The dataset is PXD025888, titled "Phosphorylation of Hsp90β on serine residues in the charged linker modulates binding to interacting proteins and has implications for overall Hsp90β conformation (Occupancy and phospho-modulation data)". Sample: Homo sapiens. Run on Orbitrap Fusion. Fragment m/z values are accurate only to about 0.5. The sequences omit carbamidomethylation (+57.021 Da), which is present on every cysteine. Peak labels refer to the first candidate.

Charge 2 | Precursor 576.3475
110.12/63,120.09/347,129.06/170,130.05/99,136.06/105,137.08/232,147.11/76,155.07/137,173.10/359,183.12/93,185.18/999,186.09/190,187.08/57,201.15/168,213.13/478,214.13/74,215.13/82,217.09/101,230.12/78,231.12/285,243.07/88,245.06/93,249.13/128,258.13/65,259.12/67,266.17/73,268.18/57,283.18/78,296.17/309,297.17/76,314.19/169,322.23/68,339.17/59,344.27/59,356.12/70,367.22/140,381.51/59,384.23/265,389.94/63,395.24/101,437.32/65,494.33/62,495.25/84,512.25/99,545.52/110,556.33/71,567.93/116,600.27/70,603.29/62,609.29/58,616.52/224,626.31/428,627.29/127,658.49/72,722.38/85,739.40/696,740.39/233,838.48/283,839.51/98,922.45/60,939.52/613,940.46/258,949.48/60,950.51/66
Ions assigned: {"155.07": "y(1)", "283.18": "y(2)", "384.23": "y(3)", "512.25": "y(4)", "626.31": "y(5)", "739.40": "y(6)", "838.48": "y(7)", "939.52": "y(8)", "213.13": "b(2)", "314.19": "b(3)", "137.08": "y(1)-H2O", "266.17": "y(2)-NH3", "367.22": "y(3)-NH3", "494.33": "y(4)-H2O", "495.25": "y(4)-NH3", "609.29": "y(5)-NH3", "722.38": "y(6)-NH3", "922.45": "y(8)-NH3", "296.17": "b(3)-H2O", "395.24": "b(4)-H2O", "185.18": "a(2)", "627.29": "y(5) M+1", "740.39": "y(6) M+1", "839.51": "y(7) M+1", "940.46": "y(8) M+1"}
Candidates, best first:
* VLTVINQTQK(+8.01), high, 99%
Precursor error: +0.3 ppm | Source protein: Large ribosomal subunit protein uL29 (RPL35, P42766) | Residues: 57-66 | Organism: Homo sapiens